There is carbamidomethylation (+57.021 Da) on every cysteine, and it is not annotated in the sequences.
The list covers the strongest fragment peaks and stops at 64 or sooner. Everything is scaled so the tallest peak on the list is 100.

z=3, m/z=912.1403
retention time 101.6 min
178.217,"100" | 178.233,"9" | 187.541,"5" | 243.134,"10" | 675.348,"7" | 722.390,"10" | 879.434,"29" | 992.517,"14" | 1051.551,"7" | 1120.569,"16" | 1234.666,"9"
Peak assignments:
| m/z | ion |
|---|---|
| 675.348 | y6 |
| 879.434 | y8 +GF |
| 992.517 | y9 +L |
| 1120.569 | y10 +Q |
| 243.134 | b2 +EL |
| 722.390 | y13-NH3++ |
Best match: ELYIDPSK[GG]VDNLLQLGFTAQEAR, toss-up
Measured neutral mass: 2733.399 Da

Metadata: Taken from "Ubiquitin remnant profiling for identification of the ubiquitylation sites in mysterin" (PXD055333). Sample from Homo sapiens. Cleavage enzyme: trypsin. Fragmentation: HCD; instrument: Orbitrap Fusion Lumos.